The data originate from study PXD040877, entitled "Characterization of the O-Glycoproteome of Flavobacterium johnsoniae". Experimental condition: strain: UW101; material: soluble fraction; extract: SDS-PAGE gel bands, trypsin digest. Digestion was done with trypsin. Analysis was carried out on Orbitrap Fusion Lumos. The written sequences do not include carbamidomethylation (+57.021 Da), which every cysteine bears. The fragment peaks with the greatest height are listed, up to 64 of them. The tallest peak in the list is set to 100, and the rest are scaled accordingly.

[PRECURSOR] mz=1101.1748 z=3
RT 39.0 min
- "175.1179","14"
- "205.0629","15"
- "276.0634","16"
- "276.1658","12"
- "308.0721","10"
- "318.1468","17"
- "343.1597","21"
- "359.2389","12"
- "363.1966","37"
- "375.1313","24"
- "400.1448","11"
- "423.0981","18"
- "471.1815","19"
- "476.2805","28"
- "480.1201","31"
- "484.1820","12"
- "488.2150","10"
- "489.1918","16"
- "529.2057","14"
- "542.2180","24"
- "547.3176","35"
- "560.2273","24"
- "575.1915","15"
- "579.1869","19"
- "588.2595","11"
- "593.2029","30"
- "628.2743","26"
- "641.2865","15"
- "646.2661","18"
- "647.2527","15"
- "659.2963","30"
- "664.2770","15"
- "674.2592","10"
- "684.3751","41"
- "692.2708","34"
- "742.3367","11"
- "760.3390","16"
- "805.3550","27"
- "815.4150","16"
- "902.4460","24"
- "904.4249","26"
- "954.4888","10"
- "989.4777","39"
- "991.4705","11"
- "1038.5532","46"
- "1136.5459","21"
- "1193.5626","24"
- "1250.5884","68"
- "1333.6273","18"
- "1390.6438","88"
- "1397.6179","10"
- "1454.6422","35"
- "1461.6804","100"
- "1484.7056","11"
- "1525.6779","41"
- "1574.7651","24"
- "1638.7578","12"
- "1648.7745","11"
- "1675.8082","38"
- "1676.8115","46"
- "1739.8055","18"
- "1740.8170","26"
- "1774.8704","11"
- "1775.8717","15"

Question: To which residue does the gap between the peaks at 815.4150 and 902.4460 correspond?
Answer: A difference of 87.0310 is observed; it matches serine (S), residue mass 87.0320.

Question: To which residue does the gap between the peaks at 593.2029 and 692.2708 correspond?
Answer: The residue mass of valine (V) is 99.0684, which matches the gap of 99.0679.

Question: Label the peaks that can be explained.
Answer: y1 at 175.1179; y2 at 276.1658; y3 at 363.1966; y4 at 476.2805; y5 at 547.3176; y6 at 684.3751; y7 at 815.4150; y8 at 902.4460; y9 at 989.4777; y10 at 1136.5459; y11 at 1193.5626; y12 at 1250.5884; y13 at 1397.6179; y14 at 1454.6422; y15 at 1525.6779; y16 at 1638.7578; y17 at 1739.8055; b3 at 318.1468; b5 at 593.2029; b6 at 692.2708; b7 at 805.3550; b8 at 904.4249; y13-CH4SO at 1333.6273; y14-CH4SO at 1390.6438; y15-CH4SO at 1461.6804; y16-CH4SO at 1574.7651; y17-CH4SO at 1675.8082; y18-CH4SO at 1774.8704; b5-CH4SO at 529.2057; b5-H2O at 575.1915; b6-CH4SO at 628.2743; b6-H2O at 674.2592; a6 at 664.2770; int. GM[Oxidation] at 205.0629; int. CD at 276.0634; int. M[Oxidation]C at 308.0721; int. CDV at 375.1313; int. M[Oxidation]CD at 423.0981; int. GM[Oxidation]CD at 480.1201; int. CDVI at 488.2150; y17-CH4SO 13C at 1676.8115; y17 13C at 1740.8170; y18-CH4SO 13C at 1775.8717

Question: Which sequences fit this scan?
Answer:
1. LGM[Oxidation]CDVIVSGGSEAAVTIAGM[Oxidation]GGFSSMHALSTR, 99%

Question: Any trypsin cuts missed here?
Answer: None present.

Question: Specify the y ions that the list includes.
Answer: y1, y2, y3, y4, y5, y6, y7, y8, y9, y10, y11, y12, y13, y14, y15, y16 and y17.

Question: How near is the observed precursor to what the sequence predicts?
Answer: The deviation from the calculated m/z of 1101.1822 is -6.7 ppm.